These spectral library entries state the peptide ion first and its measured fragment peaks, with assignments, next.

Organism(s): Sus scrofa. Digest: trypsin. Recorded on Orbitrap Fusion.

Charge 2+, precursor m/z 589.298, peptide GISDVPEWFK
110.07 17
120.08 66 = immonium F
129.10 73 = y1-H2O+
130.09 21 = y1-NH3+
136.08 110
143.12 442 = a2+
144.10 49
147.11 66 = y1+
169.13 35
171.11 93 = b2+
173.46 67
173.47 1000
175.12 44
185.09 27
187.15 202
192.10 26
201.12 57
215.14 21
227.10 29
237.13 29
244.14 23
244.17 82
258.11 37
262.85 21
294.18 33 = y2+
326.18 34
353.68 27 = y5++
359.16 40
373.17 40 = b4+
413.19 61 = internal PEW
444.25 50 = a5+
464.33 24
472.25 29 = b5+
479.56 43
479.89 30
480.26 53 = y3+
480.49 28
487.22 35
512.14 30
531.89 28
532.69 41
546.16 34
554.31 30
580.80 46
609.31 45 = y4+
653.82 74
655.29 35
683.36 61
689.35 105
706.36 561 = y5+
709.84 36
713.91 34
718.83 211
731.87 31
775.39 88
805.43 128 = y6+
825.89 33
846.44 37
920.45 60 = y7+
1007.49 278 = y8+
Match confidence: almost certain

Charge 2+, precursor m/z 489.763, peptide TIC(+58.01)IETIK
101.07 45
110.07 55
120.08 41
129.10 53 = y1-H2O+
130.09 38 = y1-NH3+
136.08 65
142.12 17
143.12 177
147.11 61 = y1+
155.08 17
171.11 45
173.50 44
173.51 29
175.12 44
183.15 17
187.11 32
187.14 1000 = a2+
197.13 55 = b2-H2O+
199.18 327
201.12 42
203.07 17
215.14 135 = b2+
227.18 92
232.14 20
234.15 17
235.12 22
247.11 31 = internal IC(+58.01)-CO
249.64 19
260.20 45 = y2+
275.11 33 = internal IC(+58.01)
284.20 40
288.20 31
301.13 24
347.69 40
361.24 56 = y3+
397.21 38
404.15 23 = internal C(+58.01)IE
448.22 19
454.75 27
472.28 22 = y4-H2O+
484.24 77
486.75 22
487.19 80
498.28 34
503.27 62
505.20 77 = internal C(+58.01)IET
518.26 18
535.27 128
537.31 17
588.28 32
595.29 60
597.32 38
600.27 54 = b5-H2O+
603.37 77 = y5+
670.31 20
694.37 108
716.36 34
733.39 22
746.38 32 = y6-H2O+
751.40 436
764.39 649 = y6+
864.48 93
877.47 20 = y7+
878.49 22
Match confidence: almost certain

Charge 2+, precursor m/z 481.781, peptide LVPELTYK
120.08 82
129.10 170 = y1-H2O+
130.09 59 = y1-NH3+
136.08 168 = immonium Y
143.12 112
147.11 100 = y1+
159.11 42
173.13 55
173.46 57
173.47 256
175.12 105
183.15 79
185.16 841 = a2+
187.11 79
199.11 81 = internal PE-CO
211.14 60
213.16 198 = b2+
227.10 169 = internal PE
231.17 59
233.09 34
233.13 161
233.16 37
260.64 45
261.12 81
288.20 37
294.17 41
310.18 39 = y2+
332.16 39
340.19 88 = internal PEL
342.17 40
342.67 41
362.17 30
366.70 34 = y6-H2O++
375.71 1000 = y6++
378.19 40
401.29 44
411.22 88 = y3+
416.24 195
423.22 63
425.25 558
441.23 75 = internal PELT
473.20 32
488.32 80
520.27 48
521.27 35
524.31 238 = y4+
574.32 31
576.30 43
586.29 56
587.39 104
589.37 424
604.30 46 = internal PELTY
622.31 36
636.79 32
653.35 179 = y5+
682.39 47
684.32 40
687.47 37
703.36 36
732.40 33 = y6-H2O+
750.40 893 = y6+
752.43 363
755.37 45
849.48 213 = y7+
Match confidence: almost certain

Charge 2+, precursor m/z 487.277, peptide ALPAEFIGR
110.07 15
120.08 21 = immonium F
129.10 19
130.09 11
136.07 124
141.10 62
157.13 62 = a2+
169.10 74
173.45 20
173.48 1000
173.51 44
175.12 47 = y1+
185.13 17 = b2+
201.12 26
232.14 11 = y2+
233.13 49
261.12 32
288.20 20
297.15 28
298.14 12 = internal PAE
312.71 11
332.16 16
395.22 223 = y7++
397.25 21
401.29 39
405.76 310
413.61 18
455.20 11
456.22 10
460.22 11
464.73 15
481.36 10
492.29 35 = y4+
514.37 82
548.32 11
621.33 73 = y5+
642.43 119
644.38 10
672.81 15
692.37 74 = y6+
699.44 11
713.46 206
745.42 11
789.42 90 = y7+
810.52 76
Match confidence: almost certain